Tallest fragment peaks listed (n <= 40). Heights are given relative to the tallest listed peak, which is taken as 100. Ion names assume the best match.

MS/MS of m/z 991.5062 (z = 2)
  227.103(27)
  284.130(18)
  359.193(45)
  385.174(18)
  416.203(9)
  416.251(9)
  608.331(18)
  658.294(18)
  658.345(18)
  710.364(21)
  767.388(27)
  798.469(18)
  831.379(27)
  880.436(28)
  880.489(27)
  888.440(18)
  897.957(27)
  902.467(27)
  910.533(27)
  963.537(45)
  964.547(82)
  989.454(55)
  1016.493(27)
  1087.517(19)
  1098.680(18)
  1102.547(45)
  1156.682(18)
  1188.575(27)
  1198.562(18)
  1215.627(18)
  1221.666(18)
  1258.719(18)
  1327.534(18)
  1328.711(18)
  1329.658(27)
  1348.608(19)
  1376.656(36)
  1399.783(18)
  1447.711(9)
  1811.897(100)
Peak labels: 359.193 internal LSAS, 767.388 b8, 831.379 y7, 880.489 b9, 897.957 y17-NH3++, 989.454 y9, 1102.547 y10, 1215.627 y11, 1328.711 y12, 1811.897 y17
Candidates, best first: {"GIPEGEAIILSASNNFHGR": 0.90}
Modifications: none
Formula: C86H136N26O28
Calculated monoisotopic mass: 1981.0017 Da
Precursor mass error: -2.0 ppm
Bonds covered: 6 of 18
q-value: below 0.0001
Observed mass: 1980.998 Da
Order not shown by the fragments: G1-I2, P3-A7, S11-A12, S13-R19

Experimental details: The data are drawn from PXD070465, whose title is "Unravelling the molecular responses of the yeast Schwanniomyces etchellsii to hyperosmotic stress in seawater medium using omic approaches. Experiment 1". Experimental condition: organism: Schwanniomyces etchellsii; strain: CECT 11406; material: yeast cells. The digest was prepared with trypsin. The instrument in this experiment was TripleTOF 6600+.